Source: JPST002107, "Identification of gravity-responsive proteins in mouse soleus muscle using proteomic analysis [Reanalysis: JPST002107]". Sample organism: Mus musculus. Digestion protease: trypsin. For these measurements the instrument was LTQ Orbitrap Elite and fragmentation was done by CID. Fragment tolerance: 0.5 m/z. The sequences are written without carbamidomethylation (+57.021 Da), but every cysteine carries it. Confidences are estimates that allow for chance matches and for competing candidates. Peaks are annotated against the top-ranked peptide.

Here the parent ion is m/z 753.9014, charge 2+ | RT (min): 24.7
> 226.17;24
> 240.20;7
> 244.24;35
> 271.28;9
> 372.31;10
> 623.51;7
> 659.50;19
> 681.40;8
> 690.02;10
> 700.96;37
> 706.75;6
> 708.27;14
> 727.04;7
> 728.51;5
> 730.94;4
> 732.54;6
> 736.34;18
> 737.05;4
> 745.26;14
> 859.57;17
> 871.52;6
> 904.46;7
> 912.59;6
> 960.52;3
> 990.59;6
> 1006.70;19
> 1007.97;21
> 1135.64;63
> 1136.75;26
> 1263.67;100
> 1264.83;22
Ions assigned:
ion	m/z
y2 +PK	244.24
b2 +NR	271.28
b6	659.50
b8 +TV	859.57
b9 +F	1006.70
b11 +EK	1263.67
y2-H2O	226.17
y8-NH3	960.52
b11-H2O++	623.51
a7	732.54
b3 or y3	372.31
y10 or b10	1135.64
precursor-H2O++	745.26
b11 13C	1264.83
Candidates:
- NRTGTETVFEKPK (0.99)
PTMs: none
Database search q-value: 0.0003
From protein: Musculoskeletal embryonic nuclear protein 1 (Mustn1, Q99JI1)